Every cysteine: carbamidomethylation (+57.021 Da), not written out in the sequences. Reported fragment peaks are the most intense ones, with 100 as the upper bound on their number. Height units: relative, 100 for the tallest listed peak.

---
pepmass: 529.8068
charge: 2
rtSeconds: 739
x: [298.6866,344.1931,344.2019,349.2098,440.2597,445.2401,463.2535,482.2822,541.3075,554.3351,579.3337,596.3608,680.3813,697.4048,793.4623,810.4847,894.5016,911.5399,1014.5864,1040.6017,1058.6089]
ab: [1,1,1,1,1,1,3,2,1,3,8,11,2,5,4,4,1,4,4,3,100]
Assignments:
- y5, 596.3608
- y5(2+), 298.6866
- y6, 697.4048
- y6(2+), 349.2098
- y7, 810.4847
- y8, 911.5399
- b4, 463.2535
- y4-NH3, 482.2822
- y5-NH3, 579.3337
- y6-NH3, 680.3813
- y7-NH3, 793.4623
- y8-NH3, 894.5016
- b3-H2O, 344.1931
- b4-H2O, 445.2401
- p, 1058.6089
Potential peptides: {"FTLTPARPR": "confident, 99%"}
Mods: none | Molecular formula: C48H79N15O12 | Calculated monoisotopic mass: 1057.6033 Da | Share of listed intensity explained: 91% | Cleavages seen: 4 of 8 | Protein match: Phenylalanine--tRNA ligase beta subunit (pheT, B2UP38) | Position in protein: 674-682 | Species: Akkermansia muciniphila | Neutral mass: 1057.599 Da | Order taken from the database: P5-R9

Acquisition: The sample analysed here came from Akkermansia muciniphila ATCC BAA-835. Conditions of this sample: strain: ATCC BAA-835; treatment: monoculture; medium: BHI base medium; material: cell pellet; time: 24 h. The protease used was trypsin. MS instrument: timsTOF Pro.